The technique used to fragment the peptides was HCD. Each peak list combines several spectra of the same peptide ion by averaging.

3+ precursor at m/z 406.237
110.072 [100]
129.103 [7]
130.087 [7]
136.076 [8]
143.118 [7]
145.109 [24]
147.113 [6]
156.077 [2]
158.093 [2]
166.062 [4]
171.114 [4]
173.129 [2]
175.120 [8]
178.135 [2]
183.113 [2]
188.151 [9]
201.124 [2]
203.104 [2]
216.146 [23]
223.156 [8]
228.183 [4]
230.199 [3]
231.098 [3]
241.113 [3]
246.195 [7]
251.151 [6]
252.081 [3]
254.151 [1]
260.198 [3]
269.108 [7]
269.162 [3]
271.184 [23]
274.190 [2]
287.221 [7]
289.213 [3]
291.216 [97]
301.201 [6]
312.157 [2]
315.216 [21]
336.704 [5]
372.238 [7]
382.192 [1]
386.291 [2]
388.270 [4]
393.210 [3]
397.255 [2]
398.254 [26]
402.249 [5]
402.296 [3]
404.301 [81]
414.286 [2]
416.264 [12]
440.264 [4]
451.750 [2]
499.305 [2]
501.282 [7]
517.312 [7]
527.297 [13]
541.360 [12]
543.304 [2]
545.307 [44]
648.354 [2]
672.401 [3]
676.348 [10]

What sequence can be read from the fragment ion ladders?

Precursor at m/z 406.237 and 3+, hence neutral mass 1215.689 Da.

The y-ion series, read from the C-terminus, with a start of 19.018 (water plus a proton):
y1 291.216: +272.198 = K(+144.10)
y2 404.301: +113.085 = L/I
y3 541.360: +137.059 = H
y4 672.401: +131.041 = M
Mass difference, last y ion to MH+: 544.30 = an unresolved gap

b ions read from the N-terminal end; the starting point is a proton (1.007):
b1 216.146: +215.139 = A with the terminal +144.10
b2 315.216: +99.070 = V
b3 416.264: +101.048 = T
b4 545.307: +129.043 = E
b5 676.348: +131.041 = M
Spacing between the final b ion and MH+ minus water: 522.34 = an unresolved gap

The peptide assignment is [iTRAQ4plex]-AVTEMHLK[iTRAQ4plex], for which the calculated mass is 1215.689 Da. The ladders do not distinguish L from I.

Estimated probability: 0.99
Ions assigned: H immonium at 110.072; intact tag at 145.109; int. VT-28 at 173.129; int. VT-18 at 183.113; a(1) at 188.151; int. VT at 201.124; int. TE-28 at 203.104; b(1) at 216.146; int. HL-28 at 223.156; int. TE at 231.098; int. MH-28 at 241.113; int. HL at 251.151; int. MH at 269.108; y(3)(2+) at 271.184; y(1)-17 at 274.190; a(2) at 287.221; y(1) at 291.216; b(2) at 315.216; y(4)(2+) at 336.704; int. MHL at 382.192; y(2)-18 at 386.291; a(3) at 388.270; b(3)-18 at 398.254; y(2) at 404.301; b(3) at 416.264; y(6)(2+) at 451.750; y(7)(2+) at 501.282; a(4) at 517.312; b(4)-18 at 527.297; y(3) at 541.360; b(4) at 545.307; a(5) at 648.354; y(4) at 672.401; b(5) at 676.348